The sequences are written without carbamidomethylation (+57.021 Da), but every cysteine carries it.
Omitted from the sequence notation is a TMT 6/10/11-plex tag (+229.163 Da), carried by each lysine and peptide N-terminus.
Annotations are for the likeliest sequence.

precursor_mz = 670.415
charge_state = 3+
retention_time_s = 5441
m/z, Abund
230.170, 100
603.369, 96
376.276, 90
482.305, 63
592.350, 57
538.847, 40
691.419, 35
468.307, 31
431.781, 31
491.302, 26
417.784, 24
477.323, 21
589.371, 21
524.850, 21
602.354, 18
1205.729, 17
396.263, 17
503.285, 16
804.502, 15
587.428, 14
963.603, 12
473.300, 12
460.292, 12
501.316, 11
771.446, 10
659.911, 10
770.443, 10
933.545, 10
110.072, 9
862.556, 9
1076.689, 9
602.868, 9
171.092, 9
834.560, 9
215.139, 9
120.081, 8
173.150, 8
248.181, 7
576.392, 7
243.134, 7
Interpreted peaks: 376.28 (y1 +K), 491.30 (y2 +D), 592.35 (y3 +T), 691.42 (y4 +V), 804.50 (y5 +I), 933.55 (y6 +E), 587.43 (b1 +K), 396.26 (b3^2+ +FG), 862.56 (b4 +A), 431.78 (b4^2+), 963.60 (b5 +T), 482.31 (b5^2+), 1076.69 (b6 +L), 538.85 (b6^2+), 1205.73 (b7 +E), 603.37 (b7^2+), 659.91 (b8^2+ +I), 834.56 (a4), 215.14 (int. TL), 243.13 (int. LE), 120.08 (immonium F), 230.17 (intact tag)
Best candidate: KFGATLEIVTDK - firm, 99%
Modifications: only the fixed ones | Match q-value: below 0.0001 | Protein's organism: Homo sapiens | Observed mass: 2008.223 Da | Residues whose order the peaks leave open: F2-G3

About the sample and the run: Taxonomy: Homo sapiens. Sample details: run type: fraction series; material: cells; fraction: 6. The peptides result from digestion with trypsin. MS/MS on Q Exactive HF, fragmentation by HCD.